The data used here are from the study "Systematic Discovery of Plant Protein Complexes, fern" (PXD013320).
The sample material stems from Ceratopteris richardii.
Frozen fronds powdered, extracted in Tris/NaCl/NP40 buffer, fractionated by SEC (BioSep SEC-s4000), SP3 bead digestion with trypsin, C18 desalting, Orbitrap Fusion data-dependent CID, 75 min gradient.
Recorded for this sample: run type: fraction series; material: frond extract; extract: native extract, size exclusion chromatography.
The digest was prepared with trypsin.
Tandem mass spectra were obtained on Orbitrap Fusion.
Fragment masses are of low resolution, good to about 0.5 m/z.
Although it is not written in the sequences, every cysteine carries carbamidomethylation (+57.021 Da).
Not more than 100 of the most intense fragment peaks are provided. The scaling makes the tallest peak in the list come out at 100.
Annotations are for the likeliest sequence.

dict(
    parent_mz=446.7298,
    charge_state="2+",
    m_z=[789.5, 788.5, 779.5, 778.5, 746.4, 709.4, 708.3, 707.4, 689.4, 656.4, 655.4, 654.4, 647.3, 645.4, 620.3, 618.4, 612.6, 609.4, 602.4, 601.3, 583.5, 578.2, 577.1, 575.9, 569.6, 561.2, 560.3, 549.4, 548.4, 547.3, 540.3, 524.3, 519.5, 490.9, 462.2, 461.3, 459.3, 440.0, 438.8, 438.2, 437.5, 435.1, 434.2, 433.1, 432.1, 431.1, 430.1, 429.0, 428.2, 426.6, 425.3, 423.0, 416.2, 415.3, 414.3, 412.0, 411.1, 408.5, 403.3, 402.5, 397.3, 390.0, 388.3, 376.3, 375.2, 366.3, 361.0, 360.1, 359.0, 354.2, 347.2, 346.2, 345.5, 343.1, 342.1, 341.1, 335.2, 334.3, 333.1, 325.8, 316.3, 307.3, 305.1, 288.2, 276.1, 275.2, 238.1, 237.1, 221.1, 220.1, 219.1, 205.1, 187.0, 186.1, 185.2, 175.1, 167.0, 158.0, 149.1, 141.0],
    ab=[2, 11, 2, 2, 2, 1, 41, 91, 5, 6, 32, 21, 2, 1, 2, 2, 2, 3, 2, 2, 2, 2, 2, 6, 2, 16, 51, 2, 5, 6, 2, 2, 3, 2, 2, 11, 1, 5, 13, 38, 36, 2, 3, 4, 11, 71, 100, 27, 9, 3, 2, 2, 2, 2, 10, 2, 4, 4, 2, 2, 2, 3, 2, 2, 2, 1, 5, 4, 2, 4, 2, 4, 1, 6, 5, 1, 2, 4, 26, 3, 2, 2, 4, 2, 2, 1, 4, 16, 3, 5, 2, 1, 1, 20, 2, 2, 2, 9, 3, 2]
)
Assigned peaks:
346.2	y3 +AQK
461.3	y4 +D
560.3	y5 +V
707.4	y6 +F
186.1	b2 +NA
333.1	b3 +F
547.3	b5 +VD
746.4	b7 +AQ
689.4	y6-H2O
414.3	b4-H2O
601.3	b6-NH3
158.0	a2
305.1	a3
438.2	parent-H2O^2
415.3	b4-H2O iso1
462.2	y4 iso1
561.2	y5 iso1
708.3	y6 iso1
Peptide: NAFVDAQK
Probability: 0.99
Calculated mass: 891.4450 Da
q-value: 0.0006
From protein: RanBD1 domain-containing protein (KP509_30G048500, A0A8T2R4B6)
Order not shown by the fragments: N1-A2, A6-Q7